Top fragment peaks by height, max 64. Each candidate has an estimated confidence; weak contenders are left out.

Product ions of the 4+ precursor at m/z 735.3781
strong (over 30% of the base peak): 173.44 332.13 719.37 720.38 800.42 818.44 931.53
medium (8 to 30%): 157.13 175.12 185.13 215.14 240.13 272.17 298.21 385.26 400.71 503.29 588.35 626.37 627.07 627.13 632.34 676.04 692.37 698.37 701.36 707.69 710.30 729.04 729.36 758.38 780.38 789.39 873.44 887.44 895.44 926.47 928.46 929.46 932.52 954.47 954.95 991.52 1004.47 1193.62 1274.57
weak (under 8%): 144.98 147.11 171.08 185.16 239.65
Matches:
1. VKNYSVEGLKNEDTPAM[Dioxidation]VLVSEQSIR (prob. 40%)
2. another sequence or form (prob. 60%)
Measured neutral mass: 2937.483 Da
Fragment ions: 175.12: y1, 332.13: int. PAM[Dioxidation], 400.71: y7-H2O²⁺, 503.29: y4, 632.34: y5, 701.36: y6-H2O, 707.69: b19³⁺, 719.37: y6, 780.38: b14-H2O²⁺, 789.39: b14²⁺, 800.42: y7-H2O, 818.44: y7, 873.44: b16²⁺, 931.53: y8, 954.95: b17²⁺, 1193.62: y10

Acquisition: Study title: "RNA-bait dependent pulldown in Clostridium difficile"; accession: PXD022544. The sample comes from Clostridioides difficile 630. Sample details: strain: 630; material: cell lysate; extract: RNA-bait pull-down eluate (streptavidin beads). Digestion enzyme: trypsin. Measured on Orbitrap Fusion (HCD).